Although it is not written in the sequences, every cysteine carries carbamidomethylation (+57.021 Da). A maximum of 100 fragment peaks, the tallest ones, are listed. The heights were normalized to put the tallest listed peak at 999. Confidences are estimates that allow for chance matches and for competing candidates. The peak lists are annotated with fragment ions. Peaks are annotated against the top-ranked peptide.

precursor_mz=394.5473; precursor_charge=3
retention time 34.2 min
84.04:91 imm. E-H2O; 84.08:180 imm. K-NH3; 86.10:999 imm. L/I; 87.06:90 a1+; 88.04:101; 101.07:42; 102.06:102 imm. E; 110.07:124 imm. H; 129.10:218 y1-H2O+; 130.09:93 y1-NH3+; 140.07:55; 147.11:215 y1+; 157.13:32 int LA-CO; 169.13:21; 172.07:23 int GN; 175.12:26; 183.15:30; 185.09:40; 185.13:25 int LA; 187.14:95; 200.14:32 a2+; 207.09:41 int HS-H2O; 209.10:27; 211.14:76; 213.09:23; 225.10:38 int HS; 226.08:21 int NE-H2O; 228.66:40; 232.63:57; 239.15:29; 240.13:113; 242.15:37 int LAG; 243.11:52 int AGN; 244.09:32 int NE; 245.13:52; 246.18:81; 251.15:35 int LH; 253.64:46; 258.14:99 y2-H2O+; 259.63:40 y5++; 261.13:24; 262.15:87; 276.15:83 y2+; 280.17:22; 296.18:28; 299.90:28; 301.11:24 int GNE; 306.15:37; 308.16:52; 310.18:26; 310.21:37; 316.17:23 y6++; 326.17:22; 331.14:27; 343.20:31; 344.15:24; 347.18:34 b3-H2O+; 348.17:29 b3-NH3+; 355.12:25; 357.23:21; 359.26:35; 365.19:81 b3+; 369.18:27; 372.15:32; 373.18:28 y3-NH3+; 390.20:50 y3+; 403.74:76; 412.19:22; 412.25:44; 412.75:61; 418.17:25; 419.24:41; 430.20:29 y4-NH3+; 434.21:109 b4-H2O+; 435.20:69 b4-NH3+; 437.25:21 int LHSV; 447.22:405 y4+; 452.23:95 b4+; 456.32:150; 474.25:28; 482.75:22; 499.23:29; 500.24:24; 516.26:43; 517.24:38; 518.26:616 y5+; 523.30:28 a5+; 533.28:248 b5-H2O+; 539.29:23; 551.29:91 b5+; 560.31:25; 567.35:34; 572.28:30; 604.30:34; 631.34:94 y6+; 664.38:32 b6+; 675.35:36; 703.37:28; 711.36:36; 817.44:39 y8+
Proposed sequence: NLHSVLAGNEK (0.99)
Elemental formula: C50H84N16O17; Calculated monoisotopic mass: 1180.6200 Da; Precursor error: +0.0 ppm; Intensity explained: 67%; Cleavages seen: 8 of 10; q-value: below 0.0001; Protein's organism: Bacillus atrophaeus; Measured neutral mass: 1180.620 Da; Order taken from the database: N1-H3

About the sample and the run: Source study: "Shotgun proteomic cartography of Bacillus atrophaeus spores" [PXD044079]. Species: Bacillus atrophaeus ATCC 9372. Sample details: strain: ATCC 9372; material: spores; extract: SDS-PAGE single band, trypsin digest. For digestion, trypsin was used. These spectra were measured on Q Exactive HF.